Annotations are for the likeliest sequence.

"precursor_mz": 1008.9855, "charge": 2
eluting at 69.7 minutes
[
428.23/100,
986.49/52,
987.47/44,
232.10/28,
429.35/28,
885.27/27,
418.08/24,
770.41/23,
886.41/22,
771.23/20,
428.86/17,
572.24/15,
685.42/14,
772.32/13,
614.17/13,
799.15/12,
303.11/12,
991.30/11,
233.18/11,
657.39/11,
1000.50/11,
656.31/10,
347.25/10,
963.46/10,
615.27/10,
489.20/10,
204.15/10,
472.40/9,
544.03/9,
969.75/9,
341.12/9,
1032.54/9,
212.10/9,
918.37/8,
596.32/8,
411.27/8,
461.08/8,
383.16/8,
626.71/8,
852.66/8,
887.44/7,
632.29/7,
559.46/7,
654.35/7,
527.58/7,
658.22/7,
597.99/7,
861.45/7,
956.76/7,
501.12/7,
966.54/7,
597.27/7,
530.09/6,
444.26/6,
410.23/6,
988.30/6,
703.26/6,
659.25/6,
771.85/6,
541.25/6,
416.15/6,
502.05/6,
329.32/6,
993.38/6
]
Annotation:
a2 204.15
y2 or b2 232.10
b3 303.11
y4-H2O 410.23
y4-NH3 411.27
b4 418.08
y4 428.23
a5 461.08
b5 489.20
b6-H2O 572.24
y6 656.31
b7 703.26
y7 770.41
y8 885.27
b9 918.37
y9 986.49
Putative peptide: AC[Carbamidomethyl]ADATLSQITN[Deamidated]NIDPVGR (prob. 0.55); else AC[Carbamidomethyl]ADATLSQITNN[Deamidated]IDPVGR (prob. 0.30)
Too few site-determining ions to place the modification firmly.
Source protein: Guanine nucleotide-binding protein G(I)/G(S)/G(T) subunit beta-1 (Gnb1, P62874); Location: 24-42; Measured neutral mass: 2015.956 Da

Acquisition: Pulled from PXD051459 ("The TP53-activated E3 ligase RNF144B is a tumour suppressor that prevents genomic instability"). The sample derives from Mus musculus. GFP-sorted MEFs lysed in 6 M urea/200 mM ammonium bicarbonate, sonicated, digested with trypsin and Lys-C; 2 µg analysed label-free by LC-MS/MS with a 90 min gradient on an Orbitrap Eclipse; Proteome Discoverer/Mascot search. The digesting enzyme was trypsin. Spectra from Orbitrap Eclipse, fragmentation method HCD. Fragment tolerance: 0.5 m/z.